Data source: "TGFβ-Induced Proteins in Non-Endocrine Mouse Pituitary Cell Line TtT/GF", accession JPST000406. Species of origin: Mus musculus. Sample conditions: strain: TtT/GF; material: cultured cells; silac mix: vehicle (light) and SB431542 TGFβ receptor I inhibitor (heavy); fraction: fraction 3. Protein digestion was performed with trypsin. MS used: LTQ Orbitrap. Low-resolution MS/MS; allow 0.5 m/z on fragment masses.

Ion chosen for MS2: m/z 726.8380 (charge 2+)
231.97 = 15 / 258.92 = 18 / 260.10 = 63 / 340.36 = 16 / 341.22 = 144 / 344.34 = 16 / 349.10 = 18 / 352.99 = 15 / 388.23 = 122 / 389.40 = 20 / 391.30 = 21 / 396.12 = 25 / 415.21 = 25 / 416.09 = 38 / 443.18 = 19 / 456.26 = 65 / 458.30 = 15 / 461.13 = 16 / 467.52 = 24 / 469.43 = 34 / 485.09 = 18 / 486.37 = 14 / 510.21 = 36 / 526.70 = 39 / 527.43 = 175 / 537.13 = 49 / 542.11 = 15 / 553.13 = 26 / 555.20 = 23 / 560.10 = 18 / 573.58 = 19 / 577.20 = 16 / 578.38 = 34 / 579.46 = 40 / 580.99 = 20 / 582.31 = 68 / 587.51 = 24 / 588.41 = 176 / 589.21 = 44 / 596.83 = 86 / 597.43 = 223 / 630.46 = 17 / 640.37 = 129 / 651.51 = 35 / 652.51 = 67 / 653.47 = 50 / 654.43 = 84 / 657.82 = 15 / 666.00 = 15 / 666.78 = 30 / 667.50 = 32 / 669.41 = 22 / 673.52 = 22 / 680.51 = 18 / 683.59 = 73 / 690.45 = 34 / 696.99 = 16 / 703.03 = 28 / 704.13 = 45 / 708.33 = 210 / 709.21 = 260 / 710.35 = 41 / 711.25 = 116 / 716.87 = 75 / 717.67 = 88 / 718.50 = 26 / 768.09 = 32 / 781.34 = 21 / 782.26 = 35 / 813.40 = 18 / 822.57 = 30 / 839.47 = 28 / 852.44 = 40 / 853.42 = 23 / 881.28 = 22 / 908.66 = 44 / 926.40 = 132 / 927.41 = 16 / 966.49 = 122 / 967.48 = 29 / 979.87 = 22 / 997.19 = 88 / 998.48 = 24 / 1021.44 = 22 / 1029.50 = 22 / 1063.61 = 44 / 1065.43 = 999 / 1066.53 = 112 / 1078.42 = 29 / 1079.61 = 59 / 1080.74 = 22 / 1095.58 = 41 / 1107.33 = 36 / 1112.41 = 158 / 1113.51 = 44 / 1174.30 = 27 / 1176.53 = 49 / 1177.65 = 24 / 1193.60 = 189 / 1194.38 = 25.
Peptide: MQQPEQALADC(cam)R(+6) (0.99)
Modified residues: carbamidomethylation on C11 and a heavy SILAC label on R12; Formula: C51[13C]6H95N19O21S2; Calculated mass: 1451.6593 Da; Explained intensity: 52%; Bonds covered: 8 of 11; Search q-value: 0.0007; Source protein: E3 ubiquitin-protein ligase CHIP (Stub1, Q9WUD1); Location: 74-85; Taxon: Mus musculus; Observed mass: 1451.661 Da; Order not shown by the fragments: M1-Q2, P4-E5, C11-R12
Fragment ions:
260.10 b2
341.22 y2
388.23 b3
389.40 b3+i
456.26 y3
510.21 y4-NH3
527.43 y4
588.41 y10-H2O(2+)
597.43 y10(2+) or b5-NH3
640.37 y5
711.25 y6
717.67 parent-H2O(2+)
839.47 y7
926.40 b8
927.41 b8+i
1065.43 y9
1066.53 y9+i
1095.58 b10-NH3
1112.41 b10
1113.51 b10+i
1176.53 y10-NH3
1177.65 y10-NH3+i
1193.60 y10